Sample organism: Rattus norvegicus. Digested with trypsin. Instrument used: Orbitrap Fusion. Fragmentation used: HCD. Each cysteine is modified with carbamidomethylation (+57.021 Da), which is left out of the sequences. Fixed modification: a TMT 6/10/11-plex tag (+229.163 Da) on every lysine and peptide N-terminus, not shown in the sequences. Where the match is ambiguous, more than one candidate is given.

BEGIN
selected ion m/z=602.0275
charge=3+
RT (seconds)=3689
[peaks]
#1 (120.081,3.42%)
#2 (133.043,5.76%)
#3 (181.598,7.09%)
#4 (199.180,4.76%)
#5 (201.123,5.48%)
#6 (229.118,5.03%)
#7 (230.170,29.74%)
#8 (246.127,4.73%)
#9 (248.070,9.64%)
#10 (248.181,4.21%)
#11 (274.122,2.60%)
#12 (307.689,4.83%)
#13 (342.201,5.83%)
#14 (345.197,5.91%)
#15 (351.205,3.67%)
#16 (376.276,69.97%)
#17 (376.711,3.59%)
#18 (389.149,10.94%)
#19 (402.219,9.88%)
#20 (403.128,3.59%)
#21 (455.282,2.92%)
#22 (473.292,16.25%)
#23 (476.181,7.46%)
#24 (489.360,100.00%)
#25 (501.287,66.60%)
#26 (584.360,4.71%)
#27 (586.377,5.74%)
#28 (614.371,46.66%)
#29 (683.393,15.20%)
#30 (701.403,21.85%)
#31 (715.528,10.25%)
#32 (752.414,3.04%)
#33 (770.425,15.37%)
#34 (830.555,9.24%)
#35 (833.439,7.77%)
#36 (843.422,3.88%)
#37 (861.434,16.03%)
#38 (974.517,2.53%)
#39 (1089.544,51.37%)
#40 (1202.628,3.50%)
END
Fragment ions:
ion	m/z
y1	376.276
y2	489.360
y4	715.528
y5	830.555
b1	345.197
b2	402.219
b3	501.287
b4	614.371
b5	701.403
b6	861.434
b7	974.517
b8	1089.544
b9	1202.628
b5-H2O	683.393
b6-H2O	843.422
a3	473.292
a4	586.377
a6	833.439
int(IS)	201.123
int(LD)	229.118
int(CL-CO)	246.127
int(SC)	248.070
int(CL)	274.122
int(LDL)	342.201
int(CLD)	389.149
int(SCLD)	476.181
C(cam) immonium	133.043
tag ion	230.170
Putative peptide: DGVISCLDLILK 0.99
Modifications: only the fixed ones
Error: +1.4 ppm
Bond coverage: 11 of 11
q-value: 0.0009
From protein: Cytoskeleton-associated protein 5 (Ckap5, A0A8I6ALB1)
Location: 1236-1247
Species: Rattus norvegicus
Observed mass: 1803.061 Da
Residues whose order the peaks leave open: none